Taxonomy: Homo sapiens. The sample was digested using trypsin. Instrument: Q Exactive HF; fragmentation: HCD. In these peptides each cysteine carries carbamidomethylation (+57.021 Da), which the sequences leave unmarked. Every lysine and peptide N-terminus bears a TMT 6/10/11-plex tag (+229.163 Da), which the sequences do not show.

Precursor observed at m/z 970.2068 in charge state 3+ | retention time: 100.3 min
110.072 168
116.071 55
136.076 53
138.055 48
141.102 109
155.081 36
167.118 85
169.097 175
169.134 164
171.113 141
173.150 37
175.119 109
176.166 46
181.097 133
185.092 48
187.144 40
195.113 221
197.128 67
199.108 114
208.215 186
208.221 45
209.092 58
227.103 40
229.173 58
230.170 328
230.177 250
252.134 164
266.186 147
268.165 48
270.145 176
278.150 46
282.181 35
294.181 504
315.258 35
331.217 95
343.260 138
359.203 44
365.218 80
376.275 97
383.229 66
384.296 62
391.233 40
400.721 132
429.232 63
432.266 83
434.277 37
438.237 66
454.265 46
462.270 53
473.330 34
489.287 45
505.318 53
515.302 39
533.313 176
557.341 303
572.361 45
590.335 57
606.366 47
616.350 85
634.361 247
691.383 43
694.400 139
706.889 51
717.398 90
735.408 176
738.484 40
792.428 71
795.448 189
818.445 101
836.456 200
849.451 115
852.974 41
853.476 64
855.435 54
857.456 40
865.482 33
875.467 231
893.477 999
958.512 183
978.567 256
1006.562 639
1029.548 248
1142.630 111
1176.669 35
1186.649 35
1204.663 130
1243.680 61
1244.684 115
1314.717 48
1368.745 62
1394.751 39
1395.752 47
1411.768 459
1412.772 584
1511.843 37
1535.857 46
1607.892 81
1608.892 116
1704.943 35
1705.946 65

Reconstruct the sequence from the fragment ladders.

The neutral mass of the precursor (m/z 970.2068, 3+) is 2907.599 Da.

y series, reading in from the C-terminus, initial value water plus a proton (19.018):
y1 175.119: +156.101 = R
y? 557.341: +382.222 = an unread stretch
y? 694.400: +137.059 = H
y? 795.448: +101.048 = T
y? 958.512: +163.064 = Y
y? 1029.548: +71.036 = A
y? 1142.630: +113.082 = L/I
y? 1243.680: +101.050 = T
y? 1314.717: +71.037 = A
y? 1411.768: +97.051 = P
y? 1607.892: +196.124 = a gap consistent with P + V
y? 1704.943: +97.051 = P
From the last y ion up to MH+: 1203.66 = an unread stretch

From a start of one proton (1.007), the b ions read from the N-terminal end:
b1 331.217: +330.210 = T with the terminal +229.16
b2 432.266: +101.049 = T
b3 533.313: +101.047 = T
b4 634.361: +101.048 = T
b5 735.408: +101.047 = T
b6 836.456: +101.048 = T
b7 893.477: +57.021 = G
b8 1006.562: +113.085 = L/I
b10 1204.663: +198.101 = a gap consistent with P + T

Result: TTTTTTGL{198.101}P{196.124}PATLAYTH{382.222}R, incomplete where a mass is shown. L stands for leucine or isoleucine, which have the same mass.

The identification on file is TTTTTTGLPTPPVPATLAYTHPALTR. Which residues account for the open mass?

The gap of 198.101 is PT, calculated 198.100.
The gap of 196.124 is PV, calculated 196.121.
The gap of 382.222 is PALT, calculated 382.222.
Calculated mass 2907.591 Da; observed 2907.599 Da.

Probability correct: 99%
Peak annotations:
175.119: y1 +R
557.341: y5
694.400: y6 +H
795.448: y7 +T
958.512: y8 +Y
1029.548: y9 +A
1142.630: y10 +L
1243.680: y11 +T
1314.717: y12 +A
1411.768: y13 +P
1607.892: y15 +PV
1704.943: y16 +P
852.974: y16(2+)
331.217: b1 +T
432.266: b2 +T
533.313: b3 +T
634.361: b4 +T
735.408: b5 +T
836.456: b6 +T
893.477: b7 +G
1006.562: b8 +L
1204.663: b10 +PT
1394.751: y13-NH3
515.302: b3-H2O
616.350: b4-H2O
717.398: b5-H2O
818.445: b6-H2O
875.467: b7-H2O
1186.649: b10-H2O
505.318: a3
606.366: a4
865.482: a7
978.567: a8
1176.669: a10
141.102: int. PA-CO
167.118: int. PP-CO
169.097: int. PA
169.134: int. PV-CO
171.113: int. GL
181.097: int. PT-H2O
195.113: int. PP
197.128: int. PV
199.108: int. PT
252.134: int. PAT-H2O
268.165: int. GLP
270.145: int. PAT
282.181: int. PAL
294.181: int. PPV
365.218: int. PVPA
383.229: int. PATL
391.233: int. PPVP
454.265: int. PATLA
462.270: int. PPVPA
110.072: Imm-H
136.076: Imm-Y
230.170: cleaved tag
853.476: y16(2+) isotope
1395.752: y13-NH3 isotope
1412.772: y13 isotope
1608.892: y15 isotope
1705.946: y16 isotope